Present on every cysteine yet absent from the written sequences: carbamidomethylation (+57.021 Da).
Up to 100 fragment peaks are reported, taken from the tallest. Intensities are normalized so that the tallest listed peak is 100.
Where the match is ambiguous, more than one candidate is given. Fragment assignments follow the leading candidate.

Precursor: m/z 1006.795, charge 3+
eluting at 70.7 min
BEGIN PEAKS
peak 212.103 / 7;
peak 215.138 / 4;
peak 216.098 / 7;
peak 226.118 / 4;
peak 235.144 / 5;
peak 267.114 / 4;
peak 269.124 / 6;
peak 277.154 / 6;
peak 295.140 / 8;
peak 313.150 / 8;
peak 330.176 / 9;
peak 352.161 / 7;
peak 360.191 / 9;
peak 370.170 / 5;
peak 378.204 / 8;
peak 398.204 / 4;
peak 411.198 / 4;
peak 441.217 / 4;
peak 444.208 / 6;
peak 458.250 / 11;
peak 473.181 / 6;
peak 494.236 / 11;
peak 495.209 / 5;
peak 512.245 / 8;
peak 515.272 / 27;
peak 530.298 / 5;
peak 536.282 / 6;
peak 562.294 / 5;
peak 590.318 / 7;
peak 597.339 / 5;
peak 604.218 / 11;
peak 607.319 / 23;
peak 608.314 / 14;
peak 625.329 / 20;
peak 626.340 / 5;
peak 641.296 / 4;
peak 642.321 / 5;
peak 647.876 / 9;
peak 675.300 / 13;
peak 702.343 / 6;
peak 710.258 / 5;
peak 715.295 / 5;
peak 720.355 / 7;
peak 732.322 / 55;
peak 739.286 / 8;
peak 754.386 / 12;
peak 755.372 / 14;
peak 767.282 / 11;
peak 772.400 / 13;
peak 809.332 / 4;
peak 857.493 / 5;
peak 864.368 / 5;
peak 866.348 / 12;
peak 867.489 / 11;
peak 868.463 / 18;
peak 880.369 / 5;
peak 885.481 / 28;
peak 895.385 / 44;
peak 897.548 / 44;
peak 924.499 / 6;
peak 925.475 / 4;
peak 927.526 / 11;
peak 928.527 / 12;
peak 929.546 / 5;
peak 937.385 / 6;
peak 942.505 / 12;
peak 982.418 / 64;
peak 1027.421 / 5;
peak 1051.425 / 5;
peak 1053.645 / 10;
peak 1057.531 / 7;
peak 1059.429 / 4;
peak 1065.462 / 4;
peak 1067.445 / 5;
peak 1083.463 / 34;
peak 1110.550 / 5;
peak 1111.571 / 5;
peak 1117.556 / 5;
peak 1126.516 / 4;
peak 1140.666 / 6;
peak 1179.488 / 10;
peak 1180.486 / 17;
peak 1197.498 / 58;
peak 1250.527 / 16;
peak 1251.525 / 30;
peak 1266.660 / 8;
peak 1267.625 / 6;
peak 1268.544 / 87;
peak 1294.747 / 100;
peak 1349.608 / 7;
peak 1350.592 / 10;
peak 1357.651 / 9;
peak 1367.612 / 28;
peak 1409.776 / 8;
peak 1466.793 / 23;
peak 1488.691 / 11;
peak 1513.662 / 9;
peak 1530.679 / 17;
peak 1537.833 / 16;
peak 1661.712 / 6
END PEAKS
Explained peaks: 212.103 = internal PN | 215.138 = internal TI | 216.098 = internal NT | 226.118 = internal AGP | 269.124 = internal GPN | 295.140 = internal PNT-H2O | 313.150 = internal PNT | 370.170 = internal GPNT | 411.198 = b5 | 458.250 = y3 | 494.236 = b6-H2O | 512.245 = b6 | 515.272 = y4 | 607.319 = b7-H2O | 625.329 = b7 | 675.300 = y5 | 710.258 = internal PTGCMY | 715.295 = y6-NH3 | 732.322 = y6 | 754.386 = b8-H2O | 755.372 = b8-NH3 | 772.400 = b8 | 885.481 = b9 | 895.385 = y7 | 924.499 = b10-H2O | 925.475 = b10-NH3 | 942.505 = b10 | 982.418 = y8 | 1065.462 = y9-H2O | 1067.445 = y19++ | 1083.463 = y9 | 1179.488 = y10-H2O | 1180.486 = y10-NH3 | 1197.498 = y10 | 1250.527 = y11-H2O | 1251.525 = y11-NH3 | 1268.544 = y11 | 1349.608 = y12-H2O | 1350.592 = y12-NH3 | 1357.651 = b14 | 1367.612 = y12 | 1488.691 = b15 | 1513.662 = y13-NH3 | 1530.679 = y13 | 1661.712 = y14
Best match: AAGPNTIFIGPTGCMYVANTSYGCGPWR [high]
Formula: C133H196N36O39S3; Calculated monoisotopic mass: 3017.3623 Da; Explained intensity: 59%; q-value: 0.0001; Protein match: Oxalate oxidoreductase subunit beta (Moth_1591, Q2RI42); Location: 39-66; Taxon: Moorella thermoacetica; Neutral mass: 3017.363 Da
Further peaks fit a co-eluting peptide: LYTVAGDPGSGVPGILATVAR, charge 2, m/z 1007.55; its peaks: 277.154 = b2 | 378.204 = b3 | 720.355 = b7 | 897.548 = y9 | 1053.645 = y11 | 1117.556 = b12 | 1140.666 = y12 | 1294.747 = y14 | 1409.776 = y15 | 1466.793 = y16 | 1537.833 = y17

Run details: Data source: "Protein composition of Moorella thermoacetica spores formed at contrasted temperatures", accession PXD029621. Species sampled: Moorella thermoacetica ATCC 39073. Sample details: strain: ATCC 39073; material: spores; treatment: sporulation at 55 °C; medium: meat liver agar; extract: total spore protein extract. Digest: trypsin. The fragmentation method was HCD, and the measurements were made on Exactive Plus.